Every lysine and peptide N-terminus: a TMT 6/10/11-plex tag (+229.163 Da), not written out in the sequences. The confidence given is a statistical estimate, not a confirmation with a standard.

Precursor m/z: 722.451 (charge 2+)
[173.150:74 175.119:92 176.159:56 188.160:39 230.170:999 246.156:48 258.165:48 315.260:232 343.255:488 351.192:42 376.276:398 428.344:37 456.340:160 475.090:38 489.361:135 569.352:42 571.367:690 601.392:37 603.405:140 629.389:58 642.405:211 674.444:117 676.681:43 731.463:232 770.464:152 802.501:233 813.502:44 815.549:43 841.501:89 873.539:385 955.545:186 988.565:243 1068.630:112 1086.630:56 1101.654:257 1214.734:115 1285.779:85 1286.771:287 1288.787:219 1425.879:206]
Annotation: y1 = 376.276; y2 = 489.361; y3 = 603.405; y4 = 674.444; y5 = 731.463; y6 = 802.501; y7 = 873.539; y8 = 988.565; y9 = 1101.654; b1 = 343.255; b2 = 456.340; b3 = 571.367; b4 = 642.405; b6 = 770.464; b7 = 841.501; b8 = 955.545; b9 = 1068.630; a1 = 315.260; a2 = 428.344; a7 = 813.502; whole tag = 230.170
Proposed peptide: LLDAAGANLK, very strong
PTMs: only the fixed ones | Molecular formula: C59[13C]8H116N14[15N]2O18 | Theoretical neutral mass: 1442.8863 Da | Share of listed intensity explained: 77% | Bond coverage: 9 of 9 | From protein: Glyoxylate reductase/hydroxypyruvate reductase (GRHPR, A0A8C0SSA6) | Position in protein: 67-76 | Organism: Canis lupus | Precursor neutral mass: 1442.887 Da | Residues the ladder does not order: none

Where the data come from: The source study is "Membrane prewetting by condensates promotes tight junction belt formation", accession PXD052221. Organism of origin: Canis lupus familiaris. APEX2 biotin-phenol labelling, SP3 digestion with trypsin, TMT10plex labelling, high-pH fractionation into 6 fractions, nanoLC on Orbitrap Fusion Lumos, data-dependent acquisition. Conditions of this sample: strain: MDCK-II. Enzyme: trypsin. The data come from Orbitrap Fusion Lumos.